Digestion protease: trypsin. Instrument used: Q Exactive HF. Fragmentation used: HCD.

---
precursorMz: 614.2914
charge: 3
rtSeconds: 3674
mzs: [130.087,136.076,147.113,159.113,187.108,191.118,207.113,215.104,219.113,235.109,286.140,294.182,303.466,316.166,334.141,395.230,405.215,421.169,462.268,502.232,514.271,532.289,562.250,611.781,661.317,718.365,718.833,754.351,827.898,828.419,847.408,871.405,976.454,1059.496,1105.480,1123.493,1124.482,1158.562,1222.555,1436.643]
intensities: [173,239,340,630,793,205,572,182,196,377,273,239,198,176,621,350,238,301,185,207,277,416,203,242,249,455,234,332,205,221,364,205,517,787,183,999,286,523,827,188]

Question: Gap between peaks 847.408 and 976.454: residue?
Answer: The difference is 129.046, which corresponds to glutamate (E), residue mass 129.043.

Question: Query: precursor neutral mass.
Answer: 1839.852 Da, calculated as (m/z − 1.00728) × 3.

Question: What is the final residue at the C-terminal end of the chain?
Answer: Lysine (K).

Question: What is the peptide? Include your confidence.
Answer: VSFADVVM[+15.9949]EEWHTFK - almost certain

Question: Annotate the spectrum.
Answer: y1+ (147.113), y2+ (294.182), y3+ (395.230), y4+ (532.289), y6+ (847.408), y7+ (976.454), y8++ (562.250), y9+ (1222.555), y9++ (611.781), y10++ (661.317), y11+ (1436.643), y11++ (718.833), y12++ (754.351), y13++ (827.898), y14++ (871.405), b2+ (187.108), b4+ (405.215), b10+ (1123.493), y1-NH3+ (130.087), y4-H2O+ (514.271), y8-CH4SO+ (1059.496), y9-CH4SO+ (1158.562), b3-H2O+ (316.166), b5-H2O+ (502.232), b10-H2O+ (1105.480), a2+ (159.113), internal FA-CO (191.118), internal SF-CO (207.113), internal DV (215.104), internal FA (219.113), internal SF (235.109), internal ADV (286.140), internal FAD (334.141), internal SFAD (421.169)

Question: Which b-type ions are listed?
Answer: b2, b4 and b10.

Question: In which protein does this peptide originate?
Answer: Cathepsin L1 (CtsL1, Q95029), residues 49 to 63 (other genes whose proteins hold it: 1).

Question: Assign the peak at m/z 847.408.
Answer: The ion at m/z 847.408 is y6+, corresponding to the last 6 residues (EWHTFK), charge 1+.